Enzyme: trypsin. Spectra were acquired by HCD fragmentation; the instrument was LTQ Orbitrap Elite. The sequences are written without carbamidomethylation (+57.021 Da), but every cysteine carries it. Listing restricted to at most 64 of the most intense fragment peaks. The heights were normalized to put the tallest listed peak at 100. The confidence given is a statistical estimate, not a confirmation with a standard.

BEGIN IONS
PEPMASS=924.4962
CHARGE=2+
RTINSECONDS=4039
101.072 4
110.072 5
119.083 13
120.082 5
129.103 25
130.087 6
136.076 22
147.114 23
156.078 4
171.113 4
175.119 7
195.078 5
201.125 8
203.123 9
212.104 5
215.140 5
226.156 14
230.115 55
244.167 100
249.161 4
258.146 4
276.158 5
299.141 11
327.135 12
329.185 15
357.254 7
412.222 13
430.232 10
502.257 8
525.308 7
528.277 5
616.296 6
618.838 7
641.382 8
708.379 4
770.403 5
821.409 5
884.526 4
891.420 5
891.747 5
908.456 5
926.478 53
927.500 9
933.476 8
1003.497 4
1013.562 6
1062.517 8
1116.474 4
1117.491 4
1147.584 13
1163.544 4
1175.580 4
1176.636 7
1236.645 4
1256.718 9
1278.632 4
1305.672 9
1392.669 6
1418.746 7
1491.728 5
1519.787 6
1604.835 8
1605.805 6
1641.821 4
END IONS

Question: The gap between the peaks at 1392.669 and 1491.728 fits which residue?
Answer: Here the gap is 99.059, a match for valine (V) with its residue mass of 99.068.

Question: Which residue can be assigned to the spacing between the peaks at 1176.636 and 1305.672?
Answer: Gap of 129.036 observed, consistent with residue mass 129.043 for glutamate (E).

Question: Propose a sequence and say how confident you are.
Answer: TQVTIEYEKDGGAVIPK
Confidence: 0.99
Competing matches: nothing close

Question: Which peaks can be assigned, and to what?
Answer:
Imm-Q 101.07
y1-H2O 129.10
y1-NH3 130.09
Imm-Y 136.08
y1 147.11
internal AV 171.11
internal VT 201.13
b2-H2O 212.10
internal TI 215.14
y2-H2O 226.16
b2 230.12
y2 244.17
internal EK 258.15
b3 329.19
y3 357.25
b4-H2O 412.22
b4 430.23
b5-H2O 525.31
y9 884.53
y10 1013.56
y11 1176.64
y12 1305.67
b13 1392.67
y13 1418.75
b14 1491.73
y14 1519.79
b15 1604.84

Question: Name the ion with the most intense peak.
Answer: m/z 244.167 is y2: the last 2 residues (PK), charge 1+.

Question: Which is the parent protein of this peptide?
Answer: S-adenosylmethionine synthase (SAM2, A0A1D8PF68), residues 172 to 188.

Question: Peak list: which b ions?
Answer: b2, b3, b4, b13, b14 and b15.